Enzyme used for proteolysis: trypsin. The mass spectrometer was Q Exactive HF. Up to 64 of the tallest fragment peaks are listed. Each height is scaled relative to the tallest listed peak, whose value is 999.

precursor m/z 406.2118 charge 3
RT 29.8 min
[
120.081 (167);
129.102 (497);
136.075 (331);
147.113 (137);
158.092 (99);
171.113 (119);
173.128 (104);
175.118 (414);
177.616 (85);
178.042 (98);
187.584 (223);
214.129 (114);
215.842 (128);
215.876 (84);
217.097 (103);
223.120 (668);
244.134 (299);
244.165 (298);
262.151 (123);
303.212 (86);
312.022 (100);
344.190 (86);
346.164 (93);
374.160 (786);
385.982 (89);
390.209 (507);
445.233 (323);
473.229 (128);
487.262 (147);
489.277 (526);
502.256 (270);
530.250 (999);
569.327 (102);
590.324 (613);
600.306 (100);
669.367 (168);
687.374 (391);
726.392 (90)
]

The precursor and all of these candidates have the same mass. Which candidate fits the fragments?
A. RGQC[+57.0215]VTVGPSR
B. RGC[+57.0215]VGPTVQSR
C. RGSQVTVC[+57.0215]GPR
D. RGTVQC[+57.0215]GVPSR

B, RGC[+57.0215]VGPTVQSR. b and y ions matched in the spectrum: 4 for A, 13 for B, 4 for C and 5 for D.

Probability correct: 0.99
Assigned peaks:
mz,ion
158.092,y1-NH3
175.118,y1
187.584,b3 2+
214.129,b2
262.151,y2
344.190,y6 2+
346.164,a3
374.160,b3
390.209,y3
445.233,a4
473.229,b4
489.277,y4
502.256,y9 2+
530.250,b5
590.324,y5
669.367,y6-H2O
687.374,y6
726.392,y7-H2O